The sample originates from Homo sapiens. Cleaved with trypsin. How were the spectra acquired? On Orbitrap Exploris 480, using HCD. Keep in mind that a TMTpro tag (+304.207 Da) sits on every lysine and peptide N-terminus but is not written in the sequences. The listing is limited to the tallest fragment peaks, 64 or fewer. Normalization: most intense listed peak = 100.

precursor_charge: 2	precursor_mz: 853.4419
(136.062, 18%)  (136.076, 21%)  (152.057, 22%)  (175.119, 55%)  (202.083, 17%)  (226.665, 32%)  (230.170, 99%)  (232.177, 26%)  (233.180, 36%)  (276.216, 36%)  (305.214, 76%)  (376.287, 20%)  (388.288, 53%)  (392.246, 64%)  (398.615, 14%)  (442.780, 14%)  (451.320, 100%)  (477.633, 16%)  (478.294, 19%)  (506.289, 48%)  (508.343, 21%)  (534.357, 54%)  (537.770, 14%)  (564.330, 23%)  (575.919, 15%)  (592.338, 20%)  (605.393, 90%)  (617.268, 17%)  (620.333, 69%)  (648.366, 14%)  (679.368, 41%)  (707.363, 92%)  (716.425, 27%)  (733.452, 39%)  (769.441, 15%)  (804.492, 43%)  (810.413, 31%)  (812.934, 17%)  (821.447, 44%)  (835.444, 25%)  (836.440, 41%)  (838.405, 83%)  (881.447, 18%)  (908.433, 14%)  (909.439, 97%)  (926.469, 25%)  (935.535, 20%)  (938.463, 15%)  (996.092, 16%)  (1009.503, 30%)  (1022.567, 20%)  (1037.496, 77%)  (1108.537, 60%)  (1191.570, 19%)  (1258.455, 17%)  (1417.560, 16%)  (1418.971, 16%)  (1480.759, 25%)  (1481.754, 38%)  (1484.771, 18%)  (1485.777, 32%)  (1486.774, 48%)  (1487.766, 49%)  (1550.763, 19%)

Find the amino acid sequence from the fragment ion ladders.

The precursor ion at m/z 853.4419 carries charge 2+, so its neutral mass is 1704.869 Da.

b ladder from the N-terminus, baseline proton = 1.007:
b1 392.246: +391.239 = S with the terminal +304.21
b2 506.289: +114.043 = N
b3 620.333: +114.044 = N
b4 707.363: +87.030 = S
b5 838.405: +131.042 = M
b6 909.439: +71.034 = A
b7 1037.496: +128.057 = Q
b8 1108.537: +71.041 = A
Last b ion to whole peptide (MH+, less water): 579.33 = a gap that could be K(+304.21) + M(+15.99)

Partial sequence: SNNSMAQA[579.33].

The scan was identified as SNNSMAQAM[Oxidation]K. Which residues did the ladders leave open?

Gap 579.33 -> M[Oxidation]K[TMTpro] (579.338)
The whole peptide comes to 1704.878 Da, against 1704.869 measured.

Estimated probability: 0.99
Peak identities: 451.320 y1 | 392.246 b1 | 506.289 b2 | 620.333 b3 | 707.363 b4 | 838.405 b5 | 909.439 b6 | 1037.496 b7 | 1108.537 b8 | 534.357 y2-CH4SO | 605.393 y3-CH4SO | 733.452 y4-CH4SO | 804.492 y5-CH4SO | 935.535 y6-CH4SO | 1022.567 y7-CH4SO | 1191.570 b9-CH4SO | 478.294 a2 | 592.338 a3 | 679.368 a4 | 810.413 a5 | 881.447 a6 | 1009.503 a7 | 821.447 precursor-CH4SO(2+) | 305.214 cleaved tag